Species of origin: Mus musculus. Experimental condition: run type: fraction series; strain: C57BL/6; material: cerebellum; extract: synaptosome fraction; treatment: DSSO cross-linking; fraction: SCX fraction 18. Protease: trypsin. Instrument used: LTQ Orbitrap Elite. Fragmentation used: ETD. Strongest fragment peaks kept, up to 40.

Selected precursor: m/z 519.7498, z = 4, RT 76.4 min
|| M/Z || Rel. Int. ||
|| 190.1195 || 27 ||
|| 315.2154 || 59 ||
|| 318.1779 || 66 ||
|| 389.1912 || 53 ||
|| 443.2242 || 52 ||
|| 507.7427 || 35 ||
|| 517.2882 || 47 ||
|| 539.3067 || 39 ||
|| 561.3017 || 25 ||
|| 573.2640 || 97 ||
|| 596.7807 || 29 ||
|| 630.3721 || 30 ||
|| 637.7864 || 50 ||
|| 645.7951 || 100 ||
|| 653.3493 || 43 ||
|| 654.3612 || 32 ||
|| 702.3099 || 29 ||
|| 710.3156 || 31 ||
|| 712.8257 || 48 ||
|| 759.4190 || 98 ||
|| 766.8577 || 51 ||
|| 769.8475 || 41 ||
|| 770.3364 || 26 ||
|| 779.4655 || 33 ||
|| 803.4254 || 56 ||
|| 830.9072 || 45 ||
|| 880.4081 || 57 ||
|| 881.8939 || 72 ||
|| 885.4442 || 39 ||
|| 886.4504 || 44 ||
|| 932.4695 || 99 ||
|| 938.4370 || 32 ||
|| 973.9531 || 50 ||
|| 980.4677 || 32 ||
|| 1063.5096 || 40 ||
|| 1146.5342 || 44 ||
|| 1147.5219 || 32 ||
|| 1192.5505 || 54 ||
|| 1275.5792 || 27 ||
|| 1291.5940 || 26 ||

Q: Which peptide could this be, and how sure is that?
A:
#1 TAQDKIEEMEMTNSHLAK: 0.99

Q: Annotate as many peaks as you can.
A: c8+ = 932.4695, z10++ = 573.2640, c15++ = 881.8939, c3+ = 318.1779, z3+ = 315.2154, z15++ = 880.4081, c7+ = 803.4254, c10+ = 1192.5505, z8++ = 443.2242, z11++ = 637.7864, c17++ = 973.9531, c12++ = 712.8257, z8+H+ = 886.4504, z10+H+ = 1146.5342, z6+ = 653.3493, c13++ = 769.8475, c9+ = 1063.5096, z5+ = 539.3067, z8+ = 885.4442, z9++ = 507.7427, c16++ = 938.4370, z6+H+ = 654.3612, c10++ = 596.7807, z12++ = 702.3099, z11+H+ = 1275.5792, c2+ = 190.1195, c5+ = 561.3017

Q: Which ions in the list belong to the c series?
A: c2, c3, c5, c7, c8, c9, c10, c12, c13, c15, c16 and c17.

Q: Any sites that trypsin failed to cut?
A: The chain stayed uncut after K5, which makes 1.

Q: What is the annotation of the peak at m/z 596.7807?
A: The ion c10++ accounts for m/z 596.7807: the first 10 residues (TAQDKIEEME), charge 2+.

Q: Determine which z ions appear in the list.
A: z3, z5, z6, z8, z9, z10, z11, z12 and z15.